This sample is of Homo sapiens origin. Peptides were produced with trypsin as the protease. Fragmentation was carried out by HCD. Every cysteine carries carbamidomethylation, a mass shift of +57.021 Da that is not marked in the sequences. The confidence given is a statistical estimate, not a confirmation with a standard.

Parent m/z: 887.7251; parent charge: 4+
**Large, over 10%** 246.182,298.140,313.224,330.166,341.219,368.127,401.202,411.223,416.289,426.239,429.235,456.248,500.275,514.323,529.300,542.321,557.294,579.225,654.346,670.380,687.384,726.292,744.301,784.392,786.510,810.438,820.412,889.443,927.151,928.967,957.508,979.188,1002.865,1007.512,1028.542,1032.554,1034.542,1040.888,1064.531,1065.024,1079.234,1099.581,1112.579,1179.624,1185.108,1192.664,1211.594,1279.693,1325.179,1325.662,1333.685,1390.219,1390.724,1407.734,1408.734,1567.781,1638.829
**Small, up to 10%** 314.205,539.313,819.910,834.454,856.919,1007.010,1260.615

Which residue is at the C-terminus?
Lysine (K).

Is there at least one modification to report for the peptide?
Modifications to report: none.

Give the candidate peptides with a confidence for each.
#1 VITDIAGVIPAEKIDGVFAACQSGSFDKLEAVVK (confidence 99%)

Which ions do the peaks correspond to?
246.182 -> y2, 298.140 -> int(PAE), 314.205 -> b3, 330.166 -> int(ITD), 341.219 -> int(IAGV), 401.202 -> int(TDIA), 411.223 -> b4-H2O, 416.289 -> y4, 426.239 -> int(PAEK), 429.235 -> b4, 514.323 -> a5, 542.321 -> b5, 654.346 -> int(PAEKID), 670.380 -> b7, 784.392 -> y14²⁺, 786.510 -> y7, 819.910 -> y15²⁺, 820.412 -> y15²⁺+i, 889.443 -> y25³⁺, 927.151 -> y26³⁺, 928.967 -> y17²⁺, 979.188 -> y28³⁺, 1002.865 -> y29³⁺, 1007.010 -> y19²⁺, 1007.512 -> y19²⁺+i, 1064.531 -> y20²⁺, 1065.024 -> y20²⁺+i, 1112.579 -> y32³⁺, 1185.108 -> y22²⁺, 1192.664 -> y11, 1279.693 -> y12, 1325.179 -> y25-NH3²⁺, 1333.685 -> y25²⁺, 1390.219 -> y26²⁺, 1390.724 -> y13-NH3, 1407.734 -> y13, 1567.781 -> y14, 1638.829 -> y15

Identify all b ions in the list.
b3, b4, b5 and b7.

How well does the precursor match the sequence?
The computed m/z is 887.7234; the error is therefore +1.9 ppm.

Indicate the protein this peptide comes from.
Replication factor C subunit 4 (RFC4, P35249), residues 261 to 294.